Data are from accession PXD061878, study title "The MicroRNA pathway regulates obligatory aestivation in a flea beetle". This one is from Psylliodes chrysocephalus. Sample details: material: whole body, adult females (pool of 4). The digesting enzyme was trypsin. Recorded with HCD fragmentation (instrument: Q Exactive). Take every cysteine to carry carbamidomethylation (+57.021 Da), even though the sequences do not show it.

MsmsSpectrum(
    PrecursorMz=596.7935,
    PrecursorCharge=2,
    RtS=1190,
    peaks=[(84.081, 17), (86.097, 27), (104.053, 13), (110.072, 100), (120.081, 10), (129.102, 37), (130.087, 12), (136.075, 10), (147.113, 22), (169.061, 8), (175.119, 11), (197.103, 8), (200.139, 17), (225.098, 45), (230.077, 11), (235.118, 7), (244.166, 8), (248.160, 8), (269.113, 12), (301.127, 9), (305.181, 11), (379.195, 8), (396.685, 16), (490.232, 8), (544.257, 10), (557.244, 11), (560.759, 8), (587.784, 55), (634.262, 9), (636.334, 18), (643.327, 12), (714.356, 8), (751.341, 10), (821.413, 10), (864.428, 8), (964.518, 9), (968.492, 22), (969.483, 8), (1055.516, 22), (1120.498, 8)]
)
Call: HSFANPSFGTK
Certainty: 0.99
Other possibilities: none
Modifications: none
Molecular formula: C54H77N15O16
Theoretical neutral mass: 1191.5673 Da
Mass error: +4.3 ppm
Bonds covered: 7 of 10
Source protein: Uncharacterized protein (PSYICH_LOCUS6235, A0A9P0CST0)
Peaks accounted for:
84.081,immonium K-NH3
110.072,immonium H
120.081,immonium F
129.102,y1-H2O+
130.087,y1-NH3+
147.113,y1+
197.103,a2+
225.098,b2+
248.160,y2+
305.181,y3+
490.232,internal PSFGT
557.244,b5+
587.784,precursor-H2O++
636.334,y6+
821.413,y8+
968.492,y9+
1055.516,y10+